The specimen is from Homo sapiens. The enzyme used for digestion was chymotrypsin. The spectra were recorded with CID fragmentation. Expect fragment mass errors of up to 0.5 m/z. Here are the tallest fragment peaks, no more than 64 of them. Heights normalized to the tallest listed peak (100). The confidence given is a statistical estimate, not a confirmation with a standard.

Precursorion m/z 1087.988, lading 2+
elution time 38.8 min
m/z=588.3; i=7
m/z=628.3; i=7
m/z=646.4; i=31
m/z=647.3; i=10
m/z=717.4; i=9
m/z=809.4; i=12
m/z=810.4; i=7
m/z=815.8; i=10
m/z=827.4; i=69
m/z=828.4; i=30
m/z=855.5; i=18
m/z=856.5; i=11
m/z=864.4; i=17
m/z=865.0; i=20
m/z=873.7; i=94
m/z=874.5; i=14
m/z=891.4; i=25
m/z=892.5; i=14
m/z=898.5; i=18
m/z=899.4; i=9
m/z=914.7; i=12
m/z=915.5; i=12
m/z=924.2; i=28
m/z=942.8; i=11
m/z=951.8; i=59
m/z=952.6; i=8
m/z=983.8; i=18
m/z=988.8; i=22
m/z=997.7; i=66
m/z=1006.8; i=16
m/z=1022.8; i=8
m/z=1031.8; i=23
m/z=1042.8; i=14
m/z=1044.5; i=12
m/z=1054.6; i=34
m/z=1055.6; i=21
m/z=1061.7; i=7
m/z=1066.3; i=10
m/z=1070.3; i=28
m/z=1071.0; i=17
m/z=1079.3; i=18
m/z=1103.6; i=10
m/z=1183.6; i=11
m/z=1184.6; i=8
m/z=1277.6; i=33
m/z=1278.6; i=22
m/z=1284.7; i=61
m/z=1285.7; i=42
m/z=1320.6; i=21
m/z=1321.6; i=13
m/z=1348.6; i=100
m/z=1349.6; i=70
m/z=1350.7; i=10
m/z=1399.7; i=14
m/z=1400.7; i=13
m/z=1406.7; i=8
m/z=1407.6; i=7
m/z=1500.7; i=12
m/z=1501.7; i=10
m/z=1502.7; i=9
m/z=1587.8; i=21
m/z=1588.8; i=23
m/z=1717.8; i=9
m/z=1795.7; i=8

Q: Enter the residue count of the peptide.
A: A total of 19 residues.

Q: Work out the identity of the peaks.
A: {"1348.6": "b12", "873.7": "b16^2", "1349.6": "b12+i", "827.4": "y7", "997.7": "b18^2", "1284.7": "y11", "951.8": "y17^2", "1285.7": "y11+i", "1054.6": "y9", "1277.6": "b11", "828.4": "y7+i", "924.2": "b17^2", "891.4": "b8", "1031.8": "y18^2", "1588.8": "y14+i", "1278.6": "b11+i", "1320.6": "a12", "1587.8": "y14", "1055.6": "y9+i", "1079.3": "precursor-18^2", "898.5": "y8", "1399.7": "y12", "892.5": "b8+i", "1400.7": "y12+i", "1500.7": "y13", "809.4": "y7-18", "1183.6": "y10", "1501.7": "y13+i", "1103.6": "b10-18", "1717.8": "a16", "899.4": "y8+i", "1184.6": "y10+i", "588.3": "b5"}

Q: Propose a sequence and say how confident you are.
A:
1. LC(+57.02)GQESTDTERAPGKDTFY (99%)

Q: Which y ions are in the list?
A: y7, y8, y9, y10, y11, y12, y13, y14, y17 and y18.

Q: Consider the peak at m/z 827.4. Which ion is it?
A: m/z 827.4, ion y7, the last 7 residues (PGKDTFY), charge 1+.

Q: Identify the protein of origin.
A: Mannan-binding lectin serine protease 2 (MASP2, O00187), residues 89 to 107.